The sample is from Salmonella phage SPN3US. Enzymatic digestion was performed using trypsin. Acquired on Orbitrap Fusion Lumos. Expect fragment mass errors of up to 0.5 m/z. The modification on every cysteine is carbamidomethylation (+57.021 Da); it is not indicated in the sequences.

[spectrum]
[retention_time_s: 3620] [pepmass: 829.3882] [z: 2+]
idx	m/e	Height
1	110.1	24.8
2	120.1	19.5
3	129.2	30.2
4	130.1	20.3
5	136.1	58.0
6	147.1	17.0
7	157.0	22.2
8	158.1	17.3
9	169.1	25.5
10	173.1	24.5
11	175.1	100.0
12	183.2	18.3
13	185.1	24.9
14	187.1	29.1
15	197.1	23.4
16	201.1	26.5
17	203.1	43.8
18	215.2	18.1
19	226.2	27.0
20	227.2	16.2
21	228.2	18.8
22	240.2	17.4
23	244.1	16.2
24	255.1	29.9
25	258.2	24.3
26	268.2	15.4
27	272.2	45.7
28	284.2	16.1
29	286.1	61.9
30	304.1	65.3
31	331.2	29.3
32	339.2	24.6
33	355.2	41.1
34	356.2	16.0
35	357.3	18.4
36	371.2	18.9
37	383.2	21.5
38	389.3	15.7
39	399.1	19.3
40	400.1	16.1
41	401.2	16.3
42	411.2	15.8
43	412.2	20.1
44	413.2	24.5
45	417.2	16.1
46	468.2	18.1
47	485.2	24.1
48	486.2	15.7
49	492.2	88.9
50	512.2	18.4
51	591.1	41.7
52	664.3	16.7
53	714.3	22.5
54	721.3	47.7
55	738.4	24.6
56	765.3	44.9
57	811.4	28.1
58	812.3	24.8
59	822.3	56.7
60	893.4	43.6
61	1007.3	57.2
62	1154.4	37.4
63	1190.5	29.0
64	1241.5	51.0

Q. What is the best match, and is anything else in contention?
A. MATLSFNATGGDGYPR
Confidence: 99%

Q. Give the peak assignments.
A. 120.1 [imm. F]; 136.1 [imm. Y]; 157.0 [y1-H2O]; 175.1 [y1 or a2]; 185.1 [b2-H2O]; 203.1 [b2]; 255.1 [y2-NH3]; 272.2 [y2]; 286.1 [b3-H2O]; 304.1 [b3]; 389.3 [a4]; 399.1 [b4-H2O]; 417.2 [b4]; 492.2 [y4]; 664.3 [y6]; 721.3 [y7]; 765.3 [b7]; 822.3 [y8]; 893.4 [y9]; 1007.3 [y10]; 1154.4 [y11]; 1241.5 [y12]

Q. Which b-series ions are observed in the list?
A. b2, b3, b4 and b7.

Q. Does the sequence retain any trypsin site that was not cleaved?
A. Missed cleavages: none.

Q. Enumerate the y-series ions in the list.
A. y2, y4, y6, y7, y8, y9, y10, y11 and y12.

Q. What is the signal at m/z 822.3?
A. m/z 822.3 corresponds to y8, i.e. the last 8 residues (TGGDGYPR), charge 1+.